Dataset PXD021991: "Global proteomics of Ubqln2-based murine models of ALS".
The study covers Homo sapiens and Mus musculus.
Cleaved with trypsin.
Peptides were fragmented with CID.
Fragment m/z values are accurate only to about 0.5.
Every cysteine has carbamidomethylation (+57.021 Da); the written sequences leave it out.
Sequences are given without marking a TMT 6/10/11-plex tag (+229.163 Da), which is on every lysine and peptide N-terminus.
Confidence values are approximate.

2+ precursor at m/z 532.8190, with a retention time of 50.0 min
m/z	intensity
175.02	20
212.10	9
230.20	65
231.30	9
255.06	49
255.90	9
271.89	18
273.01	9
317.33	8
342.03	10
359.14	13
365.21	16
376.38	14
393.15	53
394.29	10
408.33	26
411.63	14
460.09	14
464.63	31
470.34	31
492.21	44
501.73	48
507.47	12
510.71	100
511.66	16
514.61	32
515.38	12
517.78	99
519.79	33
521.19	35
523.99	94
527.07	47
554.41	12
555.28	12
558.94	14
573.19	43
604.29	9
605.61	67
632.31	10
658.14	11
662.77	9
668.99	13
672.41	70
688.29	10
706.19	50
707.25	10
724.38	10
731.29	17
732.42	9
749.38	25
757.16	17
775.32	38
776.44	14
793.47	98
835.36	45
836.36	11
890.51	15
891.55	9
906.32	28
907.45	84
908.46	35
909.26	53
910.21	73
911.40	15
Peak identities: [(175.02, "y1 +R"), (271.89, "y2 +P"), (359.14, "y3 +S"), (460.09, "y4 +T"), (573.19, "y5 +L"), (672.41, "y6 +V"), (393.15, "b1 +Y"), (492.21, "b2 +V"), (706.19, "b4 +LT"), (793.47, "b5 +S"), (890.51, "b6 +P"), (342.03, "y3-NH3"), (688.29, "b4-H2O"), (365.21, "a1"), (523.99, "parent-H2O++"), (394.29, "b1 M+1"), (707.25, "b4 M+1"), (891.55, "b6 M+1")]
Possible sequences:
#1 YVLTSPR | 99%
Chemical formula: C46[13C]4H82N11[15N]O13 | Error: +0.5 ppm | Explained intensity: 31% | Backbone bonds with an ion: 6 of 6 | Precursor neutral mass: 1063.623 Da